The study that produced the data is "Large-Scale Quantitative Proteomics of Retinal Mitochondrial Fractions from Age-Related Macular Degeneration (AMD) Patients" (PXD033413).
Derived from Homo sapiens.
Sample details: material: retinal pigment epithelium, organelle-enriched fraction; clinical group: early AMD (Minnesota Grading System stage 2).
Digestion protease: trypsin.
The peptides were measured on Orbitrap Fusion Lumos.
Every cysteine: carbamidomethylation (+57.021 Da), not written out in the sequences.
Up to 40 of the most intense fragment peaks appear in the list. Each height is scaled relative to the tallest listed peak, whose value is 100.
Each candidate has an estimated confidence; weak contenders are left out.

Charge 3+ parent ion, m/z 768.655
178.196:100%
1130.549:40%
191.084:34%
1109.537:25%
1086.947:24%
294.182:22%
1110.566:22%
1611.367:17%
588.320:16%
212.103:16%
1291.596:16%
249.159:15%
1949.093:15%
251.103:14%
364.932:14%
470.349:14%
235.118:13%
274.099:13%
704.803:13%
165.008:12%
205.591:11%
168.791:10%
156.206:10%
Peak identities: 191.08 a_2, 294.18 y_2, 588.32 y_4, 1086.95 y_19^2, 1130.55 y_10
Candidate: MSGECQSPHCPGTSAEFFFK
ID confidence: 60%
Other possibilities: none close
Precursor neutral mass: 2302.943 Da